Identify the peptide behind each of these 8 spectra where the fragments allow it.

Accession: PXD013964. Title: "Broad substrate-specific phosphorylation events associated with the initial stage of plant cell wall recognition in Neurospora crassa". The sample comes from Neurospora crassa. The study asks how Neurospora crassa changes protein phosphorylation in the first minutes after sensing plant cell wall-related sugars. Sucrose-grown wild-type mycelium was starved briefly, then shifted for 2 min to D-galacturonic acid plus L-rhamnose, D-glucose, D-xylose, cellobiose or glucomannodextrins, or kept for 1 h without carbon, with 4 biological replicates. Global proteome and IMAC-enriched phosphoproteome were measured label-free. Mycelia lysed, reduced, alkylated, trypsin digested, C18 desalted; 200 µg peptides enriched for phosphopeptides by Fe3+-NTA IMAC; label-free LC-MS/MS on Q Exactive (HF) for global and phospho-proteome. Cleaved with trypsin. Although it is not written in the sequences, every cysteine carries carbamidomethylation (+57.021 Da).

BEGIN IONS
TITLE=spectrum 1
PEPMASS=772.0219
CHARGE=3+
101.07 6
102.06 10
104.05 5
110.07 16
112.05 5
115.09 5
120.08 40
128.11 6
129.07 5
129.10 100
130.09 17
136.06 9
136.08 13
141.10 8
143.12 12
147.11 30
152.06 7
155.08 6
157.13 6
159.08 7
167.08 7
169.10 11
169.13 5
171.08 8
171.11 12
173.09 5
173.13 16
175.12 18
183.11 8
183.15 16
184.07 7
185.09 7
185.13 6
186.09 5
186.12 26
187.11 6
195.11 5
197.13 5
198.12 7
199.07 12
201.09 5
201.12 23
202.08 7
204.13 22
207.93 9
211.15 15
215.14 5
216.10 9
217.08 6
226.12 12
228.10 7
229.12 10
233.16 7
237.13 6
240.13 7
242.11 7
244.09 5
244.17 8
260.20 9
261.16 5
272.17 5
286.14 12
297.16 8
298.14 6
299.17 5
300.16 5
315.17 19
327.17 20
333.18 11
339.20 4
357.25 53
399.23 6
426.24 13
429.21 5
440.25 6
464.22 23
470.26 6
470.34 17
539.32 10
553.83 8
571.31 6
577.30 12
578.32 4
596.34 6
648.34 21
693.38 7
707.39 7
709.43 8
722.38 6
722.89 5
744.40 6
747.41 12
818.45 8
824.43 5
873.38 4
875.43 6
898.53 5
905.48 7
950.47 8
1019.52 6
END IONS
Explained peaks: y1 +K at 147.11, y2 +L at 260.20, y3 +P at 357.25, y4 +I at 470.34, y8 at 898.53, b2 +GK at 186.12, b3 +E at 315.17, b4 +N at 429.21, b9 at 875.43, y1-18 at 129.10, y1-17 at 130.09, b2-17 at 169.10, b3-18 at 297.16, b3-17 at 298.14, b17-98(2+) at 873.38, E immonium at 102.06
Interpretation: GKENSSGSKS[Phospho]EDEAELDIPLK isolated at M+1
Assignment confidence: medium
Alternatives: GKENSSGS[Phospho]KSEDEAELDIPLK isolated at M+1 (very low); GKENS[Phospho]SGSKSEDEAELDIPLK isolated at M+1 (very low); GKENSS[Phospho]GSKSEDEAELDIPLK isolated at M+1 (very low)
Localization is not certain.
From protein: Uncharacterized protein (NCU01944, Q7SDZ2)
Taxon: Neurospora crassa
Precursor neutral mass: 2313.044 Da (M+1 peak)

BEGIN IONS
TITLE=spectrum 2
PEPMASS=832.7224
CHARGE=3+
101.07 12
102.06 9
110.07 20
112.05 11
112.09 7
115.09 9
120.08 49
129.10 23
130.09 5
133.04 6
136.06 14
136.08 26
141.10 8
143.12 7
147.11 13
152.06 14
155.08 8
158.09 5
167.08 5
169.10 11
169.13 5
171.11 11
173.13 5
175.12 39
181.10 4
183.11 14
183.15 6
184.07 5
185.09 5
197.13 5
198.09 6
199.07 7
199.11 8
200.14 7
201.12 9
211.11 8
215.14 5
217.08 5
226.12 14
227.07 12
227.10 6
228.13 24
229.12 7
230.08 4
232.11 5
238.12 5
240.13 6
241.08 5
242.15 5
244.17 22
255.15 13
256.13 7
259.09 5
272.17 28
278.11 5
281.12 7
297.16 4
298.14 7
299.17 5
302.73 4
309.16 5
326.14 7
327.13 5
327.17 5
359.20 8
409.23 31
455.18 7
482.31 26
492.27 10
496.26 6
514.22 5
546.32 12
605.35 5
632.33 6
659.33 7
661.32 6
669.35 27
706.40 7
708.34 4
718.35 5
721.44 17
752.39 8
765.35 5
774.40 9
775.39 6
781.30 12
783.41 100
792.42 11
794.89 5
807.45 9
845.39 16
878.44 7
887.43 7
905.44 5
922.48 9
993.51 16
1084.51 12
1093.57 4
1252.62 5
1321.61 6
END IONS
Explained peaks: y1 +R at 175.12, y3 +PH at 409.23, y7 at 905.44, b2 +LN at 228.13, y1-17 at 158.09, y4-98 at 492.27, y5-98 at 605.35, y6-98 at 706.40, y7-98 at 807.45, y7-18 at 887.43, y8-98 at 922.48, y9-98 at 993.51, y11-98 at 1252.62, b2-17 at 211.11, a2 at 200.14, int GLQ at 299.17, Q immonium at 101.07, H immonium at 110.07, R-17 immonium at 112.09, C(cam) immonium at 133.04, Y immonium at 136.08
Interpretation: LNNDYNLGLQCVADTTLT[Phospho]PHR isolated at M+1
Assignment confidence: fairly high
Backbone bonds with an ion: 4 of 20
From protein: RNA-dependent RNA polymerase (qde-1, Q1K6C4)
Taxon: Neurospora crassa
Precursor neutral mass: 2495.145 Da (M+1 peak)

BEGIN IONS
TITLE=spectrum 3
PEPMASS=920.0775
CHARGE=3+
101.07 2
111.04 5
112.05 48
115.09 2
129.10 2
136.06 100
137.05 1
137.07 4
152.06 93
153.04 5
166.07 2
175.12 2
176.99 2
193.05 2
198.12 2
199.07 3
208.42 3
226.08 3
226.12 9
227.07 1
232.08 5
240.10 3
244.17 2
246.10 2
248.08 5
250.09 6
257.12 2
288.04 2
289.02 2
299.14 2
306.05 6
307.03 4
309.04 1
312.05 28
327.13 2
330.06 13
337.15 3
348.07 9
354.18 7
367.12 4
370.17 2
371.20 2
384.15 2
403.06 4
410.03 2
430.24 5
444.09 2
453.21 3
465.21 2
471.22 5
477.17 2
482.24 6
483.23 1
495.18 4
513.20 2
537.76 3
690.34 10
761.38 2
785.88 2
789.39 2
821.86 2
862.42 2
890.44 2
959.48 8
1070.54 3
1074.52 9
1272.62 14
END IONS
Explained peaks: y8 at 690.34, y9 +A at 761.38, y10 +T at 862.42, y11 +P at 959.48, y1-18 at 129.10, b5-98 at 513.20, Q immonium at 101.07
Interpretation: EGS[Phospho]EQPQPQQQPQQQPTAPSSGGSAK isolated at M+1
Assignment confidence: low
Precursor neutral mass: 2757.211 Da (M+1 peak)

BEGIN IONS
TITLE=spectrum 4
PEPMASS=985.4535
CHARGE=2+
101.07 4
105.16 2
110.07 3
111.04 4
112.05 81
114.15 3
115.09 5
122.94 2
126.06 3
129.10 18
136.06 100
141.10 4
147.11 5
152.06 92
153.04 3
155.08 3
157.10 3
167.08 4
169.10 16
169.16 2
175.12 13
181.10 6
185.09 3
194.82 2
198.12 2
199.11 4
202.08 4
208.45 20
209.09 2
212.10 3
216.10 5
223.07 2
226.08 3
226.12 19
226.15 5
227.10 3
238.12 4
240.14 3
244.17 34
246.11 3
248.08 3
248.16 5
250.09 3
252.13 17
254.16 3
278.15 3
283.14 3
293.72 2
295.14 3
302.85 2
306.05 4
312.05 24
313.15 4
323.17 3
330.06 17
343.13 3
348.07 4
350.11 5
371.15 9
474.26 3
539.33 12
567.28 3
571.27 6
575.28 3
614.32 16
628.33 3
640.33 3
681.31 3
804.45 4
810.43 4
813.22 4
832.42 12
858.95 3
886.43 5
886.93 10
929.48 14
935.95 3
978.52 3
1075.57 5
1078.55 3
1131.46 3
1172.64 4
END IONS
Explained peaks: y1 +K at 147.11, y2 +P at 244.17, y6 at 614.32, y8 +PV at 810.43, y10 +PA at 978.52, y11 +P at 1075.57, y12 +P at 1172.64, y1-18 at 129.10, y2-18 at 226.15, prec-98(2+) at 935.95
Interpretation: SDSSAPAT[Phospho]PPPAPVPSADPK isolated at M+1
Assignment confidence: very low
Alternatives: S[Phospho]DSSAPATPPPAPVPSADPK isolated at M+1 (very low); SDSS[Phospho]APATPPPAPVPSADPK isolated at M+1 (very low)
Localization is not certain.
Precursor neutral mass: 1968.892 Da (M+1 peak)

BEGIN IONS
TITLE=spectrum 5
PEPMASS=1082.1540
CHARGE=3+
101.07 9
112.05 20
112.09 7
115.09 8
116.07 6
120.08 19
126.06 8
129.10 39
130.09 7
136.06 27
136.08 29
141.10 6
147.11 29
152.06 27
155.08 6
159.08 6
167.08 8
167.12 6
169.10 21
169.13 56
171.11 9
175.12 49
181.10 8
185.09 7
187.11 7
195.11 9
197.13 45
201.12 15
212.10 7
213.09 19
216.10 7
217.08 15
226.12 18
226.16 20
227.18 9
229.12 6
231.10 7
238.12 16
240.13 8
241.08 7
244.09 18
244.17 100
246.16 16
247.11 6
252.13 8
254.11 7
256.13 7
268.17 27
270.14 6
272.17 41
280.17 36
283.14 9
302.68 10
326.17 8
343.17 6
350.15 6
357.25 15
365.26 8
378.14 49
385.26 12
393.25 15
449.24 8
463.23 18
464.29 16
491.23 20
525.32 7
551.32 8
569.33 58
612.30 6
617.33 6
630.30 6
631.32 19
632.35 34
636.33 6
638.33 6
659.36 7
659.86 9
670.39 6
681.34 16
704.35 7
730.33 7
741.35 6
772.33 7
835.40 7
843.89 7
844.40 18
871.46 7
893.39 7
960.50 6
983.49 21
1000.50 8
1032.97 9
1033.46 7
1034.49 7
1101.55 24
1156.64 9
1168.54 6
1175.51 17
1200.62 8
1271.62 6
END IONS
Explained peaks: y1 +K at 147.11, y2 +P at 244.17, y3 +L at 357.25, y5 +PD at 569.33, y6 +T at 670.39, y8 +NS at 871.46, y9 +E at 1000.50, y10 +T at 1101.55, y11 +V at 1200.62, y19(2+) at 1033.46, b3 +S[Phospho]PL at 378.14, b4 +I at 491.23, y1-18 at 129.10, y1-17 at 130.09, y2-18 at 226.16, b2-98 at 167.08, b3-98 at 280.17, b4-98 at 393.25, b5-98 at 464.29, b6-98 at 551.32, a3 at 350.15, a4 at 463.23, int PVA at 268.17, int PDL at 326.17, Q immonium at 101.07
Interpretation: S[Phospho]PLIASTPSNETDQPVAS[Phospho]SVTENSTPDLPK isolated at M+2
Assignment confidence: very low
Alternatives: S[Phospho]PLIAST[Phospho]PSNETDQPVASSVTENSTPDLPK isolated at M+2 (very low); S[Phospho]PLIASTPSNETDQPVASS[Phospho]VTENSTPDLPK isolated at M+2 (very low); S[Phospho]PLIASTPS[Phospho]NETDQPVASSVTENSTPDLPK isolated at M+2 (very low)
Localization is not certain.
From protein: Uncharacterized protein (NCU08452, Q7SC58)
Taxon: Neurospora crassa
Precursor neutral mass: 3243.440 Da (M+2 peak)

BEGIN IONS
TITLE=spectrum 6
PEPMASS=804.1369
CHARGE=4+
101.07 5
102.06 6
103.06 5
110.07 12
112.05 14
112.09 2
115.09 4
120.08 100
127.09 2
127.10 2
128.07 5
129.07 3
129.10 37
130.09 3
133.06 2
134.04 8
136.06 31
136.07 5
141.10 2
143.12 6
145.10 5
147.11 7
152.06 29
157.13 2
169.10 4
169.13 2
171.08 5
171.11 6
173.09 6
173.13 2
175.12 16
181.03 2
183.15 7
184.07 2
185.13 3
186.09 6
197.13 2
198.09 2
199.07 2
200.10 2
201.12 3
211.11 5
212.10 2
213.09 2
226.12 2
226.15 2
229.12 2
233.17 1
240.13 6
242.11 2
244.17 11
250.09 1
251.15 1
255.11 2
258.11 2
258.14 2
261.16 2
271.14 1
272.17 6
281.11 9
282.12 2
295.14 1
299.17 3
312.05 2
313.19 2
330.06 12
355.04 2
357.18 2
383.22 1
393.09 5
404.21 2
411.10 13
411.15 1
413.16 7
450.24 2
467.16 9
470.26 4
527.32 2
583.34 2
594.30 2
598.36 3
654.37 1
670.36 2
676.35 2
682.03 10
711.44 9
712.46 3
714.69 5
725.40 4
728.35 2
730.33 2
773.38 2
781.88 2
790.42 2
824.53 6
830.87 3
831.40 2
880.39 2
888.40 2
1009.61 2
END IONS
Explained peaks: y1 +K at 147.11, y2 +P at 244.17, y8 at 888.40, b5 at 527.32, b6 +A at 598.36, b7 +I at 711.44, b8 +L at 824.53, b10 +GQ at 1009.61, y1-18 at 129.10, y1-17 at 130.09, y2-18 at 226.15, y3-98 at 313.19, y4-98 at 450.24, y6-98 at 594.30, y8-98 at 790.42, y14-98(2+) at 730.33, y16-98(2+) at 830.87, b3-18(2+) at 141.10, Q immonium at 101.07, H immonium at 110.07
Interpretation: KLGLDAILGQSSTAVSNTDGKTS[Phospho]PVGSHS[Phospho]PK isolated at M+1
Assignment confidence: low
Alternatives: KLGLDAILGQSSTAVSNTDGKT[Phospho]SPVGSHS[Phospho]PK isolated at M+1 (very low); KLGLDAILGQSSTAVSNT[Phospho]DGKTSPVGSHS[Phospho]PK isolated at M+1 (very low); KLGLDAILGQSSTAVSNTDGKTS[Phospho]PVGS[Phospho]HSPK isolated at M+1 (very low)
Localization is not certain.
Precursor neutral mass: 3212.518 Da (M+1 peak)

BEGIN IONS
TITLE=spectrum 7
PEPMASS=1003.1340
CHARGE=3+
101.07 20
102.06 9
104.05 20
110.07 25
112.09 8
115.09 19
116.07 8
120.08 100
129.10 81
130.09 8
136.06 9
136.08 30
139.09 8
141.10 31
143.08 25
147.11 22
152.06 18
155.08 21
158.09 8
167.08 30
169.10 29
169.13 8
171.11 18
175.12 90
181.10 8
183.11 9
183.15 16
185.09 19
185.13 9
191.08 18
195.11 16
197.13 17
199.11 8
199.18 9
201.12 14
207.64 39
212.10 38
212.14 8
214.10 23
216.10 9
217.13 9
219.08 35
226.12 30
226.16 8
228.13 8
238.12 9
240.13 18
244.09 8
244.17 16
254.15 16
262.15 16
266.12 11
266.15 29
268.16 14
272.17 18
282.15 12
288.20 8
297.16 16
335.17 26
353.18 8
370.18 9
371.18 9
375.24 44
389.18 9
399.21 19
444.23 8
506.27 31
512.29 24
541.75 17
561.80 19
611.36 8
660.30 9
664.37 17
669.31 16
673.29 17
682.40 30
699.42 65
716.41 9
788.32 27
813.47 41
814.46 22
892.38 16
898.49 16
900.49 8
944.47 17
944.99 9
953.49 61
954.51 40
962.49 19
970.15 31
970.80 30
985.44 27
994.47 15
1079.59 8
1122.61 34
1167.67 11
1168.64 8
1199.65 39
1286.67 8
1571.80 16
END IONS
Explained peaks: y1 +R at 175.12, y4 +PSF at 506.27, y6 +PI at 716.41, y7 +P at 813.47, y8 +S at 900.49, y11 +PTT at 1199.65, y12 +S at 1286.67, y15 +PTS at 1571.80, y19(2+) at 962.49, b3(2+) +RGT at 158.09, b6 +NED at 673.29, b7 +D at 788.32, y19-18(2+) at 953.49, b9-98 at 985.44, b10-98(2+) at 541.75, b13-98(2+) at 669.31, prec-98(3+) at 970.15, int PPA at 266.15, int SPP at 282.15, int PPAS at 353.18, E immonium at 102.06, R-17 immonium at 112.09, F immonium at 120.08
Interpretation: RGTNEDDS[Phospho]KPPASPTSSPTTSPPIPSFR isolated at M+1
Assignment confidence: medium
Alternatives: RGTNEDDSKPPAS[Phospho]PTSSPTTSPPIPSFR isolated at M+1 (very low)
Localization is not certain.
From protein: Uncharacterized protein (NCU01253, Q1K6I7)
Taxon: Neurospora crassa
Precursor neutral mass: 3006.380 Da (M+1 peak)

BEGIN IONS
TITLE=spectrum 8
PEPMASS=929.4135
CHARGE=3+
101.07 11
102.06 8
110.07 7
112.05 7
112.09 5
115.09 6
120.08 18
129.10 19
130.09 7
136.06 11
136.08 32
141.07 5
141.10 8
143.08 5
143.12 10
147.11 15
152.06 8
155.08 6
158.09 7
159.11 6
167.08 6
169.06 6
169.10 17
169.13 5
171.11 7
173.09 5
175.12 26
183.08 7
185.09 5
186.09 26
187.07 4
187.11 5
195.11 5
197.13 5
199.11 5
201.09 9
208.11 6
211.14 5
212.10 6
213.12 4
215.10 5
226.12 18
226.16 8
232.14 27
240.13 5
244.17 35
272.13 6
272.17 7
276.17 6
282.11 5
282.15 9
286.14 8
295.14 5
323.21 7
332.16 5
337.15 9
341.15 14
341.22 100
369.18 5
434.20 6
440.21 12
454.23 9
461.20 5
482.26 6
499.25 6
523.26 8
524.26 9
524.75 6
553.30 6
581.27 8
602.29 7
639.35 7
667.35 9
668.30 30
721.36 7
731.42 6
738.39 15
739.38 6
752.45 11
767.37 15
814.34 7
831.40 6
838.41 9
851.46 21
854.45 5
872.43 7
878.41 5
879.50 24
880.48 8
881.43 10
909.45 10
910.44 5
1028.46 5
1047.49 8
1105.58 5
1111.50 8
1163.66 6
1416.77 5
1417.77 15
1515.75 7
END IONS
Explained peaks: y1 +R at 175.12, y2 +G at 232.14, y4 +SD at 434.20, y5 +F at 581.27, y6 +S at 668.30, y7 +V at 767.37, y8 +A at 838.41, y9 +A at 909.45, y11 +SD at 1111.50, b2 +SV at 187.11, y1-17 at 158.09, b2-18 at 169.10, a2 at 159.11, E immonium at 102.06, R-17 immonium at 112.09, F immonium at 120.08
Interpretation: SVPPSSANLAIPS[Phospho]DEESDAAVSFSDGR isolated at M+1
Assignment confidence: very low
Alternatives: SVPPSS[Phospho]ANLAIPSDEESDAAVSFSDGR isolated at M+1 (very low); SVPPS[Phospho]SANLAIPSDEESDAAVSFSDGR isolated at M+1 (very low); S[Phospho]VPPSSANLAIPSDEESDAAVSFSDGR isolated at M+1 (very low)
Localization is not certain.
From protein: Protein transport protein sec73 (NCU01465, V5ILK3)
Taxon: Neurospora crassa
Precursor neutral mass: 2785.219 Da (M+1 peak)